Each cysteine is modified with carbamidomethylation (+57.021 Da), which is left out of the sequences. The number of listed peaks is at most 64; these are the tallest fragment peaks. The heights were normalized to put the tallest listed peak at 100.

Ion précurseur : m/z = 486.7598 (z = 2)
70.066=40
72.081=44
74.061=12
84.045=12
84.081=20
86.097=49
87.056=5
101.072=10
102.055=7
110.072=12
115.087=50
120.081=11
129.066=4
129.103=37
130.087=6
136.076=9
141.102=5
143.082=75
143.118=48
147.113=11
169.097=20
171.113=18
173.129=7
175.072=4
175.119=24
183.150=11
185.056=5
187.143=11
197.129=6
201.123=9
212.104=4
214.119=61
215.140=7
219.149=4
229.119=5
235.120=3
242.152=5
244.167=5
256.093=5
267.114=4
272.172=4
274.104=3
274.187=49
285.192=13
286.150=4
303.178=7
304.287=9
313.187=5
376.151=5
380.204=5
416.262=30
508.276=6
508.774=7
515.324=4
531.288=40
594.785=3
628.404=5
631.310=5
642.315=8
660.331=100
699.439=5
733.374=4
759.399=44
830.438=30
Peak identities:
y1	175.119
y2	303.178
y3	416.262
y4	531.288
y5	660.331
y6	759.399
y6²⁺	380.204
y7	830.438
b2	143.082
b3	214.119
b4	313.187
y2-NH3	286.150
y5-H2O	642.315
a2	115.087
a4	285.192
AV-CO internal	143.118
AV internal	171.113
VE-CO internal	201.123
VE internal	229.119
LQ internal	242.152
imm V	72.081
imm E-H2O	84.045
imm L/I	86.097
imm Q	101.072
imm E	102.055
Putative peptide: AAAVEDLQR
Posterior probability: 99%
Not ruled out: -
Mods: none
Intensity explained: 65%
Bond coverage: 7 of 8
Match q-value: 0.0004
Source protein: Prefoldin subunit 3 (TGGT1_257490, S7UZ96)
Measured neutral mass: 971.505 Da

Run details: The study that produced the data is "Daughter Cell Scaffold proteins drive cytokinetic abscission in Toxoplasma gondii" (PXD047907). Source species: Toxoplasma gondii GT1. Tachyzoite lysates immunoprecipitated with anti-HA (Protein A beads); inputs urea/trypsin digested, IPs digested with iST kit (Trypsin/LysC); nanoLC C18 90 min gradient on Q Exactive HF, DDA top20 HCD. Recorded for this sample: material: tachyzoites. Proteins were proteolysed with trypsin.